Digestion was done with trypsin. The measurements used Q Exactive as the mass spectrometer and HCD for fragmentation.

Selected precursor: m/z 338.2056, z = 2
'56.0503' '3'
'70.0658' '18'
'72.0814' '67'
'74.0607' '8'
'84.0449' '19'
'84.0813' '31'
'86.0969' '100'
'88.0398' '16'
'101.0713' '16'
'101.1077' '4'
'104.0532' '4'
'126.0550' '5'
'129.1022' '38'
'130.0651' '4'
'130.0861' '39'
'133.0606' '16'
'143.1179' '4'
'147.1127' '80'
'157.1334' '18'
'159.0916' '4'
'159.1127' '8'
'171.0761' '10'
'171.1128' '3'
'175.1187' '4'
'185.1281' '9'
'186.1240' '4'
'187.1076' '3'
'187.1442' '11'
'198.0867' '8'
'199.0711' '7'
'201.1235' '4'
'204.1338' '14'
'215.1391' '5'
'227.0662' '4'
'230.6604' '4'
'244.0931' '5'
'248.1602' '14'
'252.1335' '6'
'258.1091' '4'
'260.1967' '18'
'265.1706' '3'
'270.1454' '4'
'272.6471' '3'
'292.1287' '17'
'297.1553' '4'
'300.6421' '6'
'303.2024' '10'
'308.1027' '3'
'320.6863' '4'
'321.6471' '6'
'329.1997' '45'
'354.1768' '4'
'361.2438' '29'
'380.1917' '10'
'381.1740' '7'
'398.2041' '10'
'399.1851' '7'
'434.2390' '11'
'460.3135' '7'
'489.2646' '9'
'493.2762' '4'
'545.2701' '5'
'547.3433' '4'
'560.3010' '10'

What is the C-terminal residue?
Lysine (K).

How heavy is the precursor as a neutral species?
By the relation M = (m/z − 1.00728) × 2, M is 674.397 Da.

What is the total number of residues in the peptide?
The peptide has 7 residues.

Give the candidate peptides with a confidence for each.
1. SVAGTLK | 90%

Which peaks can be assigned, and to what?
imm(V) 72.0814
imm(T) 74.0607
imm(K-NH3) 84.0813
imm(L/I) 86.0969
imm(K) 101.1077
y1-H2O 129.1022
y1-NH3 130.0861
int VA-CO 143.1179
y1 147.1127
a2 159.1127
int VA 171.1128
b2 187.1076
int TL-CO 187.1442
y4-NH3 2+ 201.1235
int TL 215.1391
y2 260.1967
b4-H2O 297.1553
p-H2O 2+ 329.1997
y3 361.2438
b5-H2O 398.2041

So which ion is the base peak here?
The peak at m/z 86.0969 comes from imm(L/I), that is, the immonium ion of leucine or isoleucine.

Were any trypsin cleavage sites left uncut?
It has none.

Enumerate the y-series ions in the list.
y1, y2 and y3.

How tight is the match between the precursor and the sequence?
Theory gives m/z 338.2054; the error is then +0.5 ppm.